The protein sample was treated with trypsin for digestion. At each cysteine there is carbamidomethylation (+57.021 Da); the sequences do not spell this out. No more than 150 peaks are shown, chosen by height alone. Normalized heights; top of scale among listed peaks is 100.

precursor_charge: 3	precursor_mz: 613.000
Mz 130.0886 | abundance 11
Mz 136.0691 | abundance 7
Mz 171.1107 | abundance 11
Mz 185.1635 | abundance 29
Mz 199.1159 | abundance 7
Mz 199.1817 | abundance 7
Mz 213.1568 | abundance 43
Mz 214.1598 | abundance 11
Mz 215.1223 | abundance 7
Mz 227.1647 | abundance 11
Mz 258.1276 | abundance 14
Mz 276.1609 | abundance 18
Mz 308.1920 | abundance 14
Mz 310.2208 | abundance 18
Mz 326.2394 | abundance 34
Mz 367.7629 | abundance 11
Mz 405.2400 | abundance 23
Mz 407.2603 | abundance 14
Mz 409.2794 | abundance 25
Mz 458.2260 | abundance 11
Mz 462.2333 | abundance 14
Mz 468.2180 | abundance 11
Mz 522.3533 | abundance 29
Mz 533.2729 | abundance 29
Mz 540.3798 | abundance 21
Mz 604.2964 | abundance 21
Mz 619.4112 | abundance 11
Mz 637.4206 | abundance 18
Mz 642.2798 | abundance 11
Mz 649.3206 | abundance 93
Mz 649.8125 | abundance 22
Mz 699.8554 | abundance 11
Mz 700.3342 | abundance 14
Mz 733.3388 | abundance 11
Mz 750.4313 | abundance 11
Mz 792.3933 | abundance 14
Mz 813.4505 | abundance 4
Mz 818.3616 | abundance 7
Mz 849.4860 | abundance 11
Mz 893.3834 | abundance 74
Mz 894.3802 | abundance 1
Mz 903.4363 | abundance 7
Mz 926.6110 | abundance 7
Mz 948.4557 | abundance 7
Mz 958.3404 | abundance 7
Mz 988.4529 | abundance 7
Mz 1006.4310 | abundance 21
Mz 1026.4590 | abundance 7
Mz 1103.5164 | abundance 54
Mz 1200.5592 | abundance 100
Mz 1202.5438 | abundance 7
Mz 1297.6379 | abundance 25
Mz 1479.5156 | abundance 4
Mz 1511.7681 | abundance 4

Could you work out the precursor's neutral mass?
Using (m/z − 1.00728) × 3, the mass is 1835.978 Da.

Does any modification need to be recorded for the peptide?
Negative.

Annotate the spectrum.
1200.56: y10; 649.32: y11++; 893.38: y7; 1103.52: y9; 213.16: b2; 326.24: b3; 533.27: y4; 185.16: a2; 1297.64: y11; 540.38: b5; 276.16: y2; 637.42: b6; 462.23: y3; 130.09: y1-NH3; 214.16: b2 isotope; 619.41: b6-H2O; 733.34: y6; 926.61: b9-H2O; 988.45: y8-H2O; 1511.77: y13; 894.38: y7 isotope

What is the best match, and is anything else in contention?
- VILITPPPLCEAAWEK (high, 99%)

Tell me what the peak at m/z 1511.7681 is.
The peak at m/z 1511.7681 belongs to y13, i.e. the last 13 residues (ITPPPLCEAAWEK), charge 1+.